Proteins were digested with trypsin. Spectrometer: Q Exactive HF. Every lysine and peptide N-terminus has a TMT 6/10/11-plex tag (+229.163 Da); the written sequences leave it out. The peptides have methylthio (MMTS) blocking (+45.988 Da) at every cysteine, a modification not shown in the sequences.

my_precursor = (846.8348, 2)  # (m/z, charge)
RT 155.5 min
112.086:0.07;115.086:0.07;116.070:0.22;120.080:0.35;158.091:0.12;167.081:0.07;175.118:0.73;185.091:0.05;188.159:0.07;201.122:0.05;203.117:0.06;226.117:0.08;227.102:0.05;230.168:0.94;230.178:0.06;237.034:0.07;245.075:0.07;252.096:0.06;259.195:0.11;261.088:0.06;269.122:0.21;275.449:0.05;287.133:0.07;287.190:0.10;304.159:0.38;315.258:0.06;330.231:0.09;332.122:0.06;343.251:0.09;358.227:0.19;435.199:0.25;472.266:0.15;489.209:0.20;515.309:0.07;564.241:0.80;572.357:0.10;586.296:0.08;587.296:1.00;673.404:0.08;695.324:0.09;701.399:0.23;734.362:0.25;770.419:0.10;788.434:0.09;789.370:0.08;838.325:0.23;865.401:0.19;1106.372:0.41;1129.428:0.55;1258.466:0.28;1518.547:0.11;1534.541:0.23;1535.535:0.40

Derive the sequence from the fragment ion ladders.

From precursor m/z 846.8348 and charge 2+, the neutral mass comes to 1691.655 Da.

y series, read from the C-terminus, starting from water plus a proton (19.018):
y1 175.118: +156.100 = R
y2 304.159: +129.041 = E
y3 435.199: +131.040 = M
y4 564.241: +129.042 = E
y 1106.372: +542.131 = a stretch that the mass alone does not identify
Last y ion to MH+: 586.29 = a stretch that the mass alone does not identify

With a proton (1.007) as the starting point, the b ladder from the N-terminus reads:
b1 287.190: +286.183 = G with the terminal +229.16
b2 358.227: +71.037 = A
b3 472.266: +114.039 = N
b4 587.296: +115.030 = D
b5 734.362: +147.066 = F
b6 865.401: +131.039 = M
b8 1129.428: +264.027 = a gap, perhaps C(+45.99) + D
b9 1258.466: +129.038 = E
b11 1518.547: +260.081 = a gap, perhaps E + M
Gap from the last b ion to MH+ - H2O: 156.10 = R

Partial sequence: GANDFM<264.027>EMER.

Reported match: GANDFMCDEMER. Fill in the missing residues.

The gap of 264.027 is C[+45.9877]D, calculated 264.024.
Total: 1691.661 Da calculated, 1691.655 Da from the precursor.

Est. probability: 0.99
Fragment matches: 587.30 b4 | 230.17 intact tag | 564.24 y4 | 175.12 y1 | 1129.43 b8 | 1106.37 y8 | 304.16 y2 | 120.08 imm(F) | 1258.47 b9 | 734.36 b5 | 435.20 y3 | 838.33 parent-NH3^2 | 865.40 b6 | 358.23 b2 | 472.27 b3 | 158.09 y1-NH3 | 1518.55 b11 | 259.20 a1 | 287.19 b1 | 330.23 a2 | 112.09 imm(R-NH3) | 287.13 y2-NH3 | 245.08 int DE | 261.09 int EM